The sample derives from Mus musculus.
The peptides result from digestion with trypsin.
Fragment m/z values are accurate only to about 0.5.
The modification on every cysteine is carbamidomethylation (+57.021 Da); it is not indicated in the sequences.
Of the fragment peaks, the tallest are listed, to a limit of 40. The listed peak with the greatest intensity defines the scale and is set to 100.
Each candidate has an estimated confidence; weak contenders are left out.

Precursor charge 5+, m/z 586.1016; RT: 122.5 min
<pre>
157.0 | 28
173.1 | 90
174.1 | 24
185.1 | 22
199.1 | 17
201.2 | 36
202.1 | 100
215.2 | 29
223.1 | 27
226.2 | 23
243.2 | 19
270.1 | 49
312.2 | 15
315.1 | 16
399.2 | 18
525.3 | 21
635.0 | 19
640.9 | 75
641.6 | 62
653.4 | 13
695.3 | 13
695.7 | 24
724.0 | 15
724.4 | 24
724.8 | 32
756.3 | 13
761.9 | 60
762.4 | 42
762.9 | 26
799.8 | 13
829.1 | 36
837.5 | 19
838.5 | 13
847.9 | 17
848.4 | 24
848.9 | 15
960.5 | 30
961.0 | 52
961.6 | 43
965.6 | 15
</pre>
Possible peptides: {"SNLESILSYPKDFACVHQALKGFSSK": "90%"}
Modifications: only the fixed ones; Monoisotopic mass: 2925.4695 Da; Precursor error: +0.7 ppm; Intensity explained: 36%; Backbone bonds with an ion: 12 of 25; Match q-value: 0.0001; Species: Mus musculus; Neutral mass: 2925.472 Da; Order not fixed by the main ion series: S1-N2, E4-S5, P10-K11, D12-H17, A19-L20, G22-K26
Labelled peaks: 525.3: y5; 653.4: y6; 837.5: y8; 965.6: y9; 848.4: y15++; 960.5: y17++; 640.9: y17+++; 695.3: y18+++; 724.4: y19+++; 761.9: y20+++; 799.8: y21+++; 202.1: b2; 315.1: b3; 185.1: b2-NH3